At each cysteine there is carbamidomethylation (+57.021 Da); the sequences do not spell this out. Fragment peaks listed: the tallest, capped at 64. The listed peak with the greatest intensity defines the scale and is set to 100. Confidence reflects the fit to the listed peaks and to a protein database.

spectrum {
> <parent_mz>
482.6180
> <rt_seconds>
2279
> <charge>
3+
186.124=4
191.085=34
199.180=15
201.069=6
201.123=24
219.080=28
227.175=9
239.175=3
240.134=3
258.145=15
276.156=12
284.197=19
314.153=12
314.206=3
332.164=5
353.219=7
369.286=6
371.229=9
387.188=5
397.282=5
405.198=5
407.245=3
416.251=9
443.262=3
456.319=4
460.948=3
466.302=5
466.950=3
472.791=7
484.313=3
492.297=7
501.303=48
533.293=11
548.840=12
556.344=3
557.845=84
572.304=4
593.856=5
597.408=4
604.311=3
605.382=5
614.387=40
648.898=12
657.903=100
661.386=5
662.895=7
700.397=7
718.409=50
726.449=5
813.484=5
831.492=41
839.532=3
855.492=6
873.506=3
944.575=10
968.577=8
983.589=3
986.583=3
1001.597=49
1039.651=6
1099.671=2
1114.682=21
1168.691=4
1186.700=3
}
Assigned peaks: y2 at 276.16 | y3 at 405.20 | y4 at 533.29 | y5 at 661.39 | y6 at 718.41 | y7 at 831.49 | y7(2+) at 416.25 | y8 at 944.58 | y8(2+) at 472.79 | y9 at 1001.60 | y9(2+) at 501.30 | y10 at 1114.68 | y10(2+) at 557.85 | y11(2+) at 614.39 | y12(2+) at 657.90 | b2 at 219.08 | b3 at 332.16 | y2-H2O at 258.15 | y3-H2O at 387.19 | y6-H2O at 700.40 | y7-H2O at 813.48 | y7-H2O(2+) at 407.25 | y9-H2O at 983.59 | y9-H2O(2+) at 492.30 | y10-H2O(2+) at 548.84 | y11-H2O(2+) at 605.38 | y12-H2O(2+) at 648.90 | b2-H2O at 201.07 | b3-H2O at 314.15 | a2 at 191.09 | internal GK at 186.12 | internal IL-CO at 199.18 | internal SI at 201.12 | internal IL at 227.18 | internal ILG at 284.20 | internal SIL at 314.21 | internal SILG at 371.23 | internal ILGL at 397.28 | internal GKKE at 443.26
Top candidate: MSILGLLGKKEEK, probability 99%
Mods: none
Formula: C64H116N16O19S
Theoretical neutral mass: 1444.8323 Da
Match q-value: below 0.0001
Organism: Chaetomium thermophilum

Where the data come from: The biological source of the sample is Thermochaetoides thermophila. Conditions of this sample: material: purified mitochondrial complex I. enzyme=trypsin. Data were collected with HCD fragmentation on Orbitrap Fusion Lumos.